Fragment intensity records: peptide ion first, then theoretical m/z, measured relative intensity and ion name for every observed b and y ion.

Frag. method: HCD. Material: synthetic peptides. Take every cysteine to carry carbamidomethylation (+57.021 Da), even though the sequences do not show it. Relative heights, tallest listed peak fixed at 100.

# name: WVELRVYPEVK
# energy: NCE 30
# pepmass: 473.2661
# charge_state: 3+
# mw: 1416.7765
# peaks
[147.11,31%] (y1)
[236.64,2%] (y4++)
[246.18,55%] (y2)
[286.15,4%] (b2)
[342.70,1%] (b5++)
[375.22,1%] (y3)
[445.76,2%] (y7++)
[472.28,17%] (y4)
[502.30,26%] (y8++)
[522.29,1%] (b8++)
[566.82,59%] (y9++)
[586.81,1%] (b9++)
[616.36,100%] (y10++)
[635.34,6%] (y5)
[636.34,2%] (b10++)
[734.41,2%] (y6)
[783.45,1%] (b6)
[946.51,2%] (b7)
[1003.59,1%] (y8)
[1043.57,1%] (b8)
[1132.64,1%] (y9)
[1172.61,2%] (b9)
$$$$

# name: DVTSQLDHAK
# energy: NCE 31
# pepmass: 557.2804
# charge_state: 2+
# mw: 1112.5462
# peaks
[147.11,7%] (y1)
[215.10,50%] (b2)
[218.15,8%] (y2)
[316.15,14%] (b3)
[355.21,23%] (y3)
[356.19,4%] (y6++)
[399.71,12%] (y7++)
[403.18,1%] (b4)
[450.23,51%] (y8++)
[470.24,17%] (y4)
[499.77,4%] (y9++)
[531.24,2%] (b5)
[583.32,27%] (y5)
[644.33,2%] (b6)
[711.38,23%] (y6)
[798.41,56%] (y7)
[896.41,3%] (b8)
[899.46,100%] (y8)
[967.45,2%] (b9)
$$$$

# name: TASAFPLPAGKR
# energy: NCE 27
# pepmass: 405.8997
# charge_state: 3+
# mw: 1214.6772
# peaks
[173.09,26%] (b2)
[175.12,9%] (y1)
[260.12,4%] (b3)
[264.67,34%] (y5++)
[369.73,45%] (y7++)
[431.27,8%] (y4)
[443.27,30%] (y8++)
[478.23,12%] (b5)
[522.30,22%] (y10++)
[528.33,100%] (y5)
[575.28,4%] (b6)
[641.41,10%] (y6)
[738.46,61%] (y7)
$$$$

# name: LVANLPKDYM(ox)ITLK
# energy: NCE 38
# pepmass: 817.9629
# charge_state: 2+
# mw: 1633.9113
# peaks
[147.11,39%] (y1)
[213.16,100%] (b2)
[260.20,30%] (y2)
[284.20,32%] (b3)
[361.24,25%] (y3)
[398.24,41%] (b4)
[474.33,12%] (y4)
[511.32,20%] (b5)
[514.28,4%] (y8++)
[562.80,16%] (y9++)
[621.36,6%] (y5)
[784.43,12%] (y6)
[851.50,6%] (b8)
[899.45,12%] (y7)
[1014.56,5%] (b9)
[1027.55,8%] (y8)
[1124.60,33%] (y9)
[1237.69,4%] (y10)
$$$$

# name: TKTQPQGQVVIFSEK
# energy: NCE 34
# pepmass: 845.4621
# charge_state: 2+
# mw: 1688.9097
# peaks
[147.11,41%] (y1)
[230.15,71%] (b2)
[276.16,21%] (y2)
[331.20,28%] (b3)
[363.19,46%] (y3)
[435.23,5%] (b8++)
[459.26,18%] (b4)
[484.76,9%] (b9++)
[510.26,93%] (y4)
[616.34,21%] (y11++)
[623.34,39%] (y5)
[722.41,55%] (y6)
[821.48,14%] (y7)
[949.54,9%] (y8)
[968.52,17%] (b9)
[1006.56,33%] (y9)
[1067.58,13%] (b10)
[1134.62,7%] (y10)
[1180.67,11%] (b11)
[1231.67,100%] (y11)
[1460.77,7%] (y13)
$$$$

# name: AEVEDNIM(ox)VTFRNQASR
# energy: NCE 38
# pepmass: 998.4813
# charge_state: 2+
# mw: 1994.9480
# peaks
[175.12,96%] (y1)
[201.09,100%] (b2)
[300.16,34%] (b3)
[461.25,12%] (y4)
[544.22,16%] (b5)
[575.29,39%] (y5)
[658.27,11%] (b6)
[726.87,17%] (y12++)
[771.35,11%] (b7)
$$$$